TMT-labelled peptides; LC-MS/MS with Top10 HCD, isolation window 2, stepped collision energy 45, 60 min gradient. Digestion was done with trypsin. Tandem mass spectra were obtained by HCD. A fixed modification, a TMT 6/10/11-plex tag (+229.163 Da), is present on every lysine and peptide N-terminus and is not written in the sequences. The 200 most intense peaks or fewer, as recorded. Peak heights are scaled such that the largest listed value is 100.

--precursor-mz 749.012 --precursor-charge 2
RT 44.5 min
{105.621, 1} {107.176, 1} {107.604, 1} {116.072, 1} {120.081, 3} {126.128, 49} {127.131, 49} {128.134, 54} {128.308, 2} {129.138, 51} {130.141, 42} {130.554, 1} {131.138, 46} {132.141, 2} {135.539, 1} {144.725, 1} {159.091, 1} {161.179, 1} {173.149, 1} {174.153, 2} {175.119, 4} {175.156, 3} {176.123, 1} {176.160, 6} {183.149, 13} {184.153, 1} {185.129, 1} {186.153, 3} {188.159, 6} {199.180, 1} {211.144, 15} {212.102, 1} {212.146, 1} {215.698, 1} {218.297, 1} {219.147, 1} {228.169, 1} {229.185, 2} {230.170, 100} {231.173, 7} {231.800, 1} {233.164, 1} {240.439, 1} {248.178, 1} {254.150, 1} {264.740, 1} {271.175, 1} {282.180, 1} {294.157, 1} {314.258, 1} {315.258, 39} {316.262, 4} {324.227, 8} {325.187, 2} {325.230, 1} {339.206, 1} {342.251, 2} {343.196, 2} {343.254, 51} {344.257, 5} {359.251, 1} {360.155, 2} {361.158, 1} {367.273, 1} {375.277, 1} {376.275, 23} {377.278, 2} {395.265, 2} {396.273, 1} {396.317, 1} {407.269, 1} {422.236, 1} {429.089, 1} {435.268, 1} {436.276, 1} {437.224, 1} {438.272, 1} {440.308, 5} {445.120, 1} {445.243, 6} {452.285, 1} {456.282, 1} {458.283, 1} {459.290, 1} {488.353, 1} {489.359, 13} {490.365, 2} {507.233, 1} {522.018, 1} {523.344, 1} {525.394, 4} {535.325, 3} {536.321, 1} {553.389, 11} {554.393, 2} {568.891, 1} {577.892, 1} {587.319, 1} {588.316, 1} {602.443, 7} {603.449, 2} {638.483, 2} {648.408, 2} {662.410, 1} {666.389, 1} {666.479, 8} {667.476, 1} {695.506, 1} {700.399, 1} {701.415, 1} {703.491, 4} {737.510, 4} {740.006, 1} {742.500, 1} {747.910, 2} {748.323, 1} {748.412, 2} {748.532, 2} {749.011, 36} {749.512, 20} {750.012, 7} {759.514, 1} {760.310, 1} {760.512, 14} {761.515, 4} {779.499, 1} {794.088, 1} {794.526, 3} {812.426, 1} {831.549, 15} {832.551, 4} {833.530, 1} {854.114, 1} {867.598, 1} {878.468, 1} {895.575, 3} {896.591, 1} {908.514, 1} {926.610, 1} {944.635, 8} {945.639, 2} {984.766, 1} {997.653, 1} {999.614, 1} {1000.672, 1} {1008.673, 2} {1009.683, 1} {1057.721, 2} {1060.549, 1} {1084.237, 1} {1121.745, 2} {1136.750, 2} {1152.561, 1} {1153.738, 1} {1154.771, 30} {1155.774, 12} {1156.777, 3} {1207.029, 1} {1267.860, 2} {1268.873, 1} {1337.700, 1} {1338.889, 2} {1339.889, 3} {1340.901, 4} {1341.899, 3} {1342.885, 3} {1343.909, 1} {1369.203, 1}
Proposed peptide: LPLLAGTLLK (90%)
Modifications: only the fixed ones
Chemical formula: C66[13C]8H131N13[15N]2O16
Monoisotopic mass: 1496.0107 Da
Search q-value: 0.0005
Neutral mass: 1496.009 Da
Residues whose order the peaks leave open: none
Peak identities:
230.17: cleaved tag
128.13: reporter
343.25: b1+
129.14: reporter
127.13: reporter
126.13: reporter
131.14: reporter
130.14: reporter
315.26: a1+
749.01: parent++
1154.77: y9+
376.28: y1+
749.51: parent++ iso1
211.14: internal-PL
831.55: y6+
760.51: y5+
183.15: internal-PL-CO
489.36: y2+
1155.77: y9+ iso1
553.39: b3+
324.23: internal-PLL
944.64: y7+
666.48: b4+
231.17: cleaved tag iso1
750.01: parent++ iso2
602.44: y3+
440.31: b2+
344.26: b1+ iso1
525.39: a3+
737.51: b5+
703.49: y4+
316.26: a1+ iso1
832.55: y6+ iso1
761.52: y5+ iso1
895.58: b7+
1156.78: y9+ iso2
794.53: b6+
395.27: internal-PLLA
377.28: y1+ iso1
945.64: y7+ iso1
1136.75: y9-H2O+
1057.72: y8+
638.48: a4+
554.39: b3+ iso1
1008.67: b8+
132.14: reporter iso1
603.45: y3+ iso1
343.20: internal-LAGT
1121.75: b9+
490.37: y2+ iso1
577.89: y9++
184.15: internal-PL-CO iso1
742.50: y5-H2O+
740.01: parent-H2O++
359.25: y1-NH3+
452.29: internal-PLLAG
1009.68: b8+ iso1
325.23: internal-PLL iso1
185.13: internal-LA
212.15: internal-PL iso1
407.27: y6-H2O++